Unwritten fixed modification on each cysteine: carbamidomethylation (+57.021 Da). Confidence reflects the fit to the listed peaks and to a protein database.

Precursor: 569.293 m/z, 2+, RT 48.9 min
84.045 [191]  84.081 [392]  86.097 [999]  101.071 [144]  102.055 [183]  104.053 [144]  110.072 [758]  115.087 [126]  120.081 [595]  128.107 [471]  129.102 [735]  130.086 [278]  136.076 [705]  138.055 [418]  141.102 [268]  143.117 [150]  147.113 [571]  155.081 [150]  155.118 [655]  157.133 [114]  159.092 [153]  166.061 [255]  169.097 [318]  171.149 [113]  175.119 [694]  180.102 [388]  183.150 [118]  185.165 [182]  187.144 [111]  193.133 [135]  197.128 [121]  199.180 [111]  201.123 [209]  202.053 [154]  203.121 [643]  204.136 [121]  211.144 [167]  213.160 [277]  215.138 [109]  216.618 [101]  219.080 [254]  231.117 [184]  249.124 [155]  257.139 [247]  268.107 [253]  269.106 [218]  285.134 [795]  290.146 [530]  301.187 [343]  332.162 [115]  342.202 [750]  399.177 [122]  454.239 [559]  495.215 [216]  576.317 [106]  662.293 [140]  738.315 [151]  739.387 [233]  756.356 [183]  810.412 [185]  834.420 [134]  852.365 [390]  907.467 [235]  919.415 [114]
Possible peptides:
1. VMPAYMQAVK - confident
Bonds covered: 5 of 9; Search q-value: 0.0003; Protein: Importin-4 (Ipo4, Q8VI75); Residues: 753-762; Order taken from the database: V1-M2, M6-V9
Peak identities:
84.05,imm. Q-NH3
84.08,imm. K-NH3
101.07,imm. Q
104.05,imm. M
129.10,y1-H2O+
130.09,y1-NH3+
136.08,imm. Y
147.11,y1+
203.12,a2+
231.12,b2+
332.16,PAY internal
454.24,y8++
576.32,y5+
662.29,PAYMQA internal
739.39,y6+
810.41,y7+
907.47,y8+

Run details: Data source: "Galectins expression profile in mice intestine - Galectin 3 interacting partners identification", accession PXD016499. The sample comes from Mus musculus. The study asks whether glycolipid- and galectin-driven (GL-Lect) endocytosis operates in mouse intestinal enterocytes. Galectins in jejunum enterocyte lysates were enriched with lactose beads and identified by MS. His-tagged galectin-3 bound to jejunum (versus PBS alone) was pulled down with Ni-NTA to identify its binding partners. The sample: strain: C57BL/6; material: jejunum enterocytes. Peptides were generated by digestion with trypsin. Dissociation method: HCD.